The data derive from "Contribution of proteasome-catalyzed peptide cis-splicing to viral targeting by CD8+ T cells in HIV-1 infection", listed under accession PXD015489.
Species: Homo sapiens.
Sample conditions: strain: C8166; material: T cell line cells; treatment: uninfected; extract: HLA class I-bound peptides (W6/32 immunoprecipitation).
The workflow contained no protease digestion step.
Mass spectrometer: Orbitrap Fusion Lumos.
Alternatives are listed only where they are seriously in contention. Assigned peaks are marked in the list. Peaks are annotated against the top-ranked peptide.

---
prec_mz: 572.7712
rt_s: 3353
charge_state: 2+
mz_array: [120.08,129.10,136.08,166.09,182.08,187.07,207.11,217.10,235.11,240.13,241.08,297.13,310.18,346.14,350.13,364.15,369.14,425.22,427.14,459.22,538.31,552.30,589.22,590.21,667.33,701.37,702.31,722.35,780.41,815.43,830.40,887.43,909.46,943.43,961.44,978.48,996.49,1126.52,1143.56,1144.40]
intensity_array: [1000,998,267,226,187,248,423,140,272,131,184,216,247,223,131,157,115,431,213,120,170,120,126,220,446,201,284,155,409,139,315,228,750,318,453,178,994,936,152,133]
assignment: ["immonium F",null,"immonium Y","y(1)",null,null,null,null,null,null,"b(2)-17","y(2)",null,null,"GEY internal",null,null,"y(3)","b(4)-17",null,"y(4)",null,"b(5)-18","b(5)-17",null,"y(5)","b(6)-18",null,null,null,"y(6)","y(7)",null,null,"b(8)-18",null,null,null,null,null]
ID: QEGEYIKMF (99%)
Molecular formula: C52H77N11O16S; Share of listed intensity explained: 37%; From protein: Echinoderm microtubule-associated protein-like 4 (EML4, Q9HC35); Precursor neutral mass: 1143.528 Da; Stretches of unproven order: Q1-E2
Probably co-isolated: FSEIDLEKY (2+, m/z 572.28): y(1) at 182.08, b(2) at 235.11, y(2) at 310.18, b(3) at 364.15, y(4) at 552.30, y(5) at 667.33, y(6) at 780.41, y(7) at 909.46, y(8) at 996.49